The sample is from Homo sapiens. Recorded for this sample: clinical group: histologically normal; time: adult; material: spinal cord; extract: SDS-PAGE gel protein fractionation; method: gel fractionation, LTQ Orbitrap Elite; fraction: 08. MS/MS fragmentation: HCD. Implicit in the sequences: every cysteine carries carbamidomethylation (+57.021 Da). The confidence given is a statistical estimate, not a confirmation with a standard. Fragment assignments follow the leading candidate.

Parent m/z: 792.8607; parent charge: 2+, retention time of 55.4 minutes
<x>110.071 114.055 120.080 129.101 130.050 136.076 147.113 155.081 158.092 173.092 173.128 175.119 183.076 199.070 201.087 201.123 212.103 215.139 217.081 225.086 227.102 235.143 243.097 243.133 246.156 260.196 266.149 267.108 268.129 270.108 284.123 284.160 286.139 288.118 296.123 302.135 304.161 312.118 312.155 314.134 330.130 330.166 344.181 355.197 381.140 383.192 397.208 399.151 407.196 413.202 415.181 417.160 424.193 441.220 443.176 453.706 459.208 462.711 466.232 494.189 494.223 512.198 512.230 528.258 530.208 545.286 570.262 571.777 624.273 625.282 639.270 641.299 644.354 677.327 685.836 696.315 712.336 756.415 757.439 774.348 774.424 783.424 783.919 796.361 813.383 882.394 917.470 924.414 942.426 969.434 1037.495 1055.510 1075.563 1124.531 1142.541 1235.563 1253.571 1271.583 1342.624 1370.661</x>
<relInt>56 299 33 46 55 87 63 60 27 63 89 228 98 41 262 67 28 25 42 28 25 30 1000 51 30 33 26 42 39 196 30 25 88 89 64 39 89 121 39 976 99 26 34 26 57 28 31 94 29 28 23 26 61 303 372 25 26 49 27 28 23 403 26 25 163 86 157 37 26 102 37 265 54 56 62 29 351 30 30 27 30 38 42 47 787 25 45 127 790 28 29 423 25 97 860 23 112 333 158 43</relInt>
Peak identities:
* 243.10 = b2
* 314.13 = b3
* 1142.54 = y10
* 942.43 = y8
* 813.38 = y7
* 1055.51 = y9
* 512.20 = b5-H2O
* 443.18 = b4
* 712.34 = y6
* 1271.58 = y11
* 441.22 = y3
* 114.06 = b1
* 641.30 = y5
* 201.09 = int. EA
* 175.12 = y1
* 270.11 = int. AES-H2O
* 530.21 = b5
* 1342.62 = y12
* 570.26 = y4
* 924.41 = y8-H2O
* 312.12 = int. EAE-H2O
* 1253.57 = y11-H2O
* 625.28 = b6-H2O
* 330.13 = int. EAE
* 183.08 = int. EA-H2O
* 1124.53 = y10-H2O
* 288.12 = int. AES
* 173.13 = int. SL-CO
* 304.16 = y2
* 286.14 = a3
* 201.12 = int. SL
* 296.12 = b3-H2O
* 173.09 = int. TA
* 424.19 = y3-NH3
* 155.08 = int. TA-H2O
* 110.07 = Imm-H
* 243.13 = int. LE
* 462.71 = y8-H2O^2
* 796.36 = y7-NH3
* 217.08 = int. ES
* 267.11 = int. EH
* 199.07 = int. ES-H2O
* 312.16 = int. ESL-H2O
* 302.14 = int. ETA
* 571.78 = y10^2
* 344.18 = int. LET
* 284.12 = int. ETA-H2O
* 1037.50 = y9-H2O
* 407.20 = y7^2
* 225.09 = b2-H2O
* 158.09 = y1-NH3
* 330.17 = int. ESL
* 459.21 = int. ESLE
* 417.16 = int. EAES
* 624.27 = y5-NH3
* 215.14 = int. LE-CO
* 528.26 = y9^2
* 415.18 = a4
Rank 1: [Acetyl]-AEAESLETAAEHER
Chance of being right: 99%
Mods: acetylation on the N-terminus; Molecular formula: C64H101N19O28; Calculated monoisotopic mass: 1583.7063 Da; Mass error: +0.3 ppm; Protein match: Exocyst complex component 6B (EXOC6B, Q9Y2D4); Location: 7-20; Organism: Homo sapiens; Neutral mass: 1583.707 Da; Residues the ladder does not order: none